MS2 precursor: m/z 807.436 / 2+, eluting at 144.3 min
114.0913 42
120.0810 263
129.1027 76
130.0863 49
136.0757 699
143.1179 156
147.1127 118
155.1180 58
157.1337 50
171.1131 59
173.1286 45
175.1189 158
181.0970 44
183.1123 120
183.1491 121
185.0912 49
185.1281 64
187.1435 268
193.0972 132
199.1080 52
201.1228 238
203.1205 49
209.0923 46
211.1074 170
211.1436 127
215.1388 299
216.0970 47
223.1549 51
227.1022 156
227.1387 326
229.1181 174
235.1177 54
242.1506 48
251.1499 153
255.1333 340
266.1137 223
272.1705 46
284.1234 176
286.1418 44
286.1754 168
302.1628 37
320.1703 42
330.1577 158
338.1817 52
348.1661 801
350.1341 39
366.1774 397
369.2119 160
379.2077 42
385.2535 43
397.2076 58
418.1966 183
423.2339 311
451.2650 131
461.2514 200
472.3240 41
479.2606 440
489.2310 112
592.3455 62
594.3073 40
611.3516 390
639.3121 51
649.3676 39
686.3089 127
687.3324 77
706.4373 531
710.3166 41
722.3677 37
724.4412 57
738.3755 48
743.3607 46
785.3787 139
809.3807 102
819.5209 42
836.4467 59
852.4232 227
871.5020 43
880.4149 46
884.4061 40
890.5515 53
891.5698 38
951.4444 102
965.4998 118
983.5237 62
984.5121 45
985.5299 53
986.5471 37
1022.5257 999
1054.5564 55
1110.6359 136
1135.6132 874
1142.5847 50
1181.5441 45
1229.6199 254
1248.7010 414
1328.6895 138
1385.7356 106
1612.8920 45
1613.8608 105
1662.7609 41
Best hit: TLAVDENFLPELPR
Match confidence: very likely
Alternatives: nothing close
Modifications: none
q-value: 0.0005
Protein's organism: Mus musculus
Neutral mass: 1612.857 Da
Order not fixed by the main ion series: T1-L2, V4-E6, P10-E11
Peaks accounted for:
mz,ion
120.0810,immonium F
175.1189,y1
187.1435,a2
215.1388,b2
272.1705,y2
286.1754,b3
385.2535,y3
611.3516,y5
706.4373,y6-H2O
724.4412,y6
743.3607,b7
871.5020,y7
985.5299,y8
1229.6199,b11
1328.6895,y11
1613.8608,parent

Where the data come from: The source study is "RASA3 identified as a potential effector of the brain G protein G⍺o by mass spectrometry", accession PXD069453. This one is from Mus musculus. Recorded for this sample: material: whole brain lysate immunoprecipitate; treatment: control IgG IP; extract: gel plug in-gel tryptic digest. Protein digestion was performed with trypsin. The measurements were made on Q Exactive Plus.